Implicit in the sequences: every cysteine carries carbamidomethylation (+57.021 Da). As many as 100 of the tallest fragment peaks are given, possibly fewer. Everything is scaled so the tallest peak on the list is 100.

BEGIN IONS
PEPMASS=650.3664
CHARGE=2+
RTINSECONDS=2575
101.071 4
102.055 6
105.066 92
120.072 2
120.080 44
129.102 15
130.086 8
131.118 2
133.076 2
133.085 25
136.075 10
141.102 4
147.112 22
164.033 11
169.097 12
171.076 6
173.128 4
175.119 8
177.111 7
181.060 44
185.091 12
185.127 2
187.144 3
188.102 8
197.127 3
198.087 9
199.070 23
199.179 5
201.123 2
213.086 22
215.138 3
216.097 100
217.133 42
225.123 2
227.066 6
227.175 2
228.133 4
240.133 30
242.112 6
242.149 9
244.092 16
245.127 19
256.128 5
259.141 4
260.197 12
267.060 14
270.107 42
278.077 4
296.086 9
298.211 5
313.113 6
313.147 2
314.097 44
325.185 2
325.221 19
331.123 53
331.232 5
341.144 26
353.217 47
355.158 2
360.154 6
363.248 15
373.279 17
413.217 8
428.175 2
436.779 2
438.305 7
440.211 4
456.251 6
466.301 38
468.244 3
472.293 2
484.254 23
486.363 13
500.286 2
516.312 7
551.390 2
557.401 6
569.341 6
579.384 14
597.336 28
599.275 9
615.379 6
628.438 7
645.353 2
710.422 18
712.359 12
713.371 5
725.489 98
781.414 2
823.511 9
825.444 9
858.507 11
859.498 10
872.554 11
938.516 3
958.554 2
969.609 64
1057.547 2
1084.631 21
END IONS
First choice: SQDPFPAAIILK (99%)
Explained intensity: 56%
Backbone bonds with an ion: 10 of 11
Protein: Lymphokine-activated killer T-cell-originated protein kinase (PBK, Q96KB5)
Protein's organism: Homo sapiens
Identified fragments: 216.097 [b(2)] | 725.489 [y(7)] | 969.609 [y(9)] | 331.123 [b(3)] | 353.217 [int. PAAI] | 120.080 [imm(F)] | 314.097 [b(3)-NH3] | 466.301 [int. PAAII] | 240.133 [int. PAA] | 597.336 [int. PFPAAI] | 341.144 [int. QDP] | 199.070 [b(2)-NH3] | 484.254 [int. PFPAA] | 147.112 [y(1)] | 1084.631 [y(10)] | 373.279 [y(3)] | 363.248 [y(7)²⁺] | 129.102 [y(1)-H2O] | 579.384 [int. PAAIIL] | 486.363 [y(4)] | 260.197 [y(2)] | 872.554 [y(8)] | 198.087 [b(2)-H2O] | 413.217 [int. PFPA] | 130.086 [y(1)-NH3] | 188.102 [a(2)] | 628.438 [y(6)] | 557.401 [y(5)] | 313.113 [b(3)-H2O] | 360.154 [int. DPF] | 298.211 [int. AII] | 101.071 [imm(Q)] | 436.779 [y(8)²⁺] | 428.175 [b(4)]

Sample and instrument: Sample organism: Homo sapiens. Conditions of this sample: run type: fraction series; strain: HCCLM3; material: cells; health: hepatocellular carcinoma; method: Q Exactive, data-dependent LC-MS/MS. Fragmented by HCD.